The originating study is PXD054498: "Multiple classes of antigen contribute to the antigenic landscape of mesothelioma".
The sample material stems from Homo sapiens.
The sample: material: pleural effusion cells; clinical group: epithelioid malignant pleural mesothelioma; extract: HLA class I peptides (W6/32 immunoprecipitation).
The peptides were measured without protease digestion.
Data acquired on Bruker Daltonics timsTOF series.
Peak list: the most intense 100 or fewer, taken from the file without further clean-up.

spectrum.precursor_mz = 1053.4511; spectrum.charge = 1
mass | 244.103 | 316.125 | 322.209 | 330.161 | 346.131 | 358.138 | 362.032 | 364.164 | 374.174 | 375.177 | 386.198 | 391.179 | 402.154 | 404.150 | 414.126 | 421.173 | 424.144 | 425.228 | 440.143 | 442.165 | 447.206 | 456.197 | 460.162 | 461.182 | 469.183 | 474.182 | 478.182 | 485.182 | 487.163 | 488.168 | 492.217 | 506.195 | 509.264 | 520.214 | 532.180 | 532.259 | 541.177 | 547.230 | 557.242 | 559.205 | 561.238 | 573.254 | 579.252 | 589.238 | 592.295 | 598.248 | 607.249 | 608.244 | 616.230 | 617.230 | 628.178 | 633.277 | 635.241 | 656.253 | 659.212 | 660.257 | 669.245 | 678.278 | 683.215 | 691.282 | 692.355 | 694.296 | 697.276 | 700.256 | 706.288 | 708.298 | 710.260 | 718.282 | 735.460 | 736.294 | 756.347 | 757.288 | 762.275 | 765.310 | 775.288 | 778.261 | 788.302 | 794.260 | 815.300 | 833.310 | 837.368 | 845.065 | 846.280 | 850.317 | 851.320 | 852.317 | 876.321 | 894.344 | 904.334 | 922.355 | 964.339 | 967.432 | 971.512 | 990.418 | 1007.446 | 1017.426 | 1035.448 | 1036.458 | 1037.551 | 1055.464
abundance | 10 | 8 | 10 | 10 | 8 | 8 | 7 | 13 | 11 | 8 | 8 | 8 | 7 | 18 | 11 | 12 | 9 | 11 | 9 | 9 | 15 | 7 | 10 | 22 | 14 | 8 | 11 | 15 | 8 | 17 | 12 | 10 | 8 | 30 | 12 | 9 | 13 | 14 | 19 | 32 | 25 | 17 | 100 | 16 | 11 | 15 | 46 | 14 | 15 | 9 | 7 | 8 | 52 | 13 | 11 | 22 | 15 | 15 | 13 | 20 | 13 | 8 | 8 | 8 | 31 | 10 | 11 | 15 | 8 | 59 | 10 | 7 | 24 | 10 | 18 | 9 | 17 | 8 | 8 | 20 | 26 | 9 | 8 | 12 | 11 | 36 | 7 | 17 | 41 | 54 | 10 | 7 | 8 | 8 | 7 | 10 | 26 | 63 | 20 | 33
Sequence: TDFGWEDAL
ID confidence: high, 99%
Mods: none
Chemical formula: C48H64N10O17
Precursor mass error: -1.2 ppm
Intensity explained: 31%
Cleavages seen: 5 of 8
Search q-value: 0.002
Taxon: Homo sapiens
Measured neutral mass: 1052.444 Da
Residues the ladder does not order: T1-D2, F3-G4, D7-A8
Peak assignments:
- 391.179: internal FGW
- 421.173: b4
- 447.206: y4
- 506.195: internal DFGW
- 520.214: internal FGWE
- 579.252: a5
- 589.238: b5-18
- 607.249: b5
- 608.244: b5 iso1
- 633.277: y5
- 708.298: a6
- 718.282: b6-18
- 736.294: b6
- 833.310: b7-18
- 837.368: y7
- 904.334: b8-18
- 922.355: b8
- 1035.448: parent-18